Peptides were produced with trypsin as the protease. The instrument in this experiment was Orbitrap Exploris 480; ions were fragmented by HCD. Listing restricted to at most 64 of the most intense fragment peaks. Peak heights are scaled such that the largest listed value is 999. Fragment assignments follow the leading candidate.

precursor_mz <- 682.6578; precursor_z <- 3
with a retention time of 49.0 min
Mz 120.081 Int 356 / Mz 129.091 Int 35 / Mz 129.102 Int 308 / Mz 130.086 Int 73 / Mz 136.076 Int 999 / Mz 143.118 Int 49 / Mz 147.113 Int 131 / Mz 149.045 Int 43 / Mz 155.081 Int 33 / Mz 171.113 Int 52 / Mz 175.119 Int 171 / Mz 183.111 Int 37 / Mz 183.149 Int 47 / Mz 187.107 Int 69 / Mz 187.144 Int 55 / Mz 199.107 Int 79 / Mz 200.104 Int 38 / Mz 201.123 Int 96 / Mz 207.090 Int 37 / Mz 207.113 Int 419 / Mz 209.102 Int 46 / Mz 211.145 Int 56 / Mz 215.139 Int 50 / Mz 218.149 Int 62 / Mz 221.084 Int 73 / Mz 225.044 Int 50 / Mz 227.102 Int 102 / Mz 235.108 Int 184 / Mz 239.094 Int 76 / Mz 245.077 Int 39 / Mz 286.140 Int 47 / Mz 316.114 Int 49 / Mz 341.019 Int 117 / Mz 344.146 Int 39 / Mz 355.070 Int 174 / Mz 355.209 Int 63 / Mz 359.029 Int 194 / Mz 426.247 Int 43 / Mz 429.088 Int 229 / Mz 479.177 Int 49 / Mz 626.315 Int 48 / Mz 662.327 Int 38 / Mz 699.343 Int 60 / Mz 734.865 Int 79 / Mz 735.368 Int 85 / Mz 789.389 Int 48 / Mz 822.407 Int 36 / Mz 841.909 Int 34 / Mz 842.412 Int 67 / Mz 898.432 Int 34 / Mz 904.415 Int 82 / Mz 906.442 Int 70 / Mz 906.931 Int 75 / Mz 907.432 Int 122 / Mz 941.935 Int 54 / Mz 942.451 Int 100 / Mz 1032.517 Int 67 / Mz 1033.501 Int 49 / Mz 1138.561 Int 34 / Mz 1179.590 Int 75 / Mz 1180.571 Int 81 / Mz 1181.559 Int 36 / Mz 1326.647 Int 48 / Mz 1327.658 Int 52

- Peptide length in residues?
  It has 18 residues.

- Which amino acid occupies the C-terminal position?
  Lysine, K.

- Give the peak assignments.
  147.11,y1 +K
218.15,y2 +A
355.21,y3 +H
426.25,y4 +A
626.32,y6 +AE
789.39,y7 +Y
904.42,y8 +D
1032.52,y9 +K
1179.59,y10 +F
1326.65,y11 +F
699.34,y12²⁺ +A
734.87,y13²⁺ +A
841.91,y15²⁺ +DV
906.44,y16²⁺ +E
941.94,y17²⁺ +A
235.11,b2 +YA
479.18,b4 +ED
129.10,y1-H2O
130.09,y1-NH3
201.12,y2-NH3
207.11,a2
143.12,internal-VA-CO
171.11,internal-VA
209.10,internal-AH
245.08,internal-ED
286.14,internal-DVA
316.11,internal-AED
344.15,internal-EDV
120.08,F immonium
136.08,Y immonium
735.37,y13²⁺ isotope
842.41,y15²⁺ isotope
1327.66,y11 isotope

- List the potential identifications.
  YAEDVAAFFKDYAEAHAK
Probability correct: 99%

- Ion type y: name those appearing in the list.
  y1, y2, y3, y4, y6, y7, y8, y9, y10, y11, y12, y13, y15, y16 and y17.

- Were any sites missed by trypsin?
  Yes, 1; the enzyme did not cut after K10.

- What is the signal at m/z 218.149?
  It is y2 at m/z 218.149: the last 2 residues (AK), charge 1+.

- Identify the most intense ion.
  The m/z 136.076 peak is Y immonium, meaning the immonium ion of tyrosine.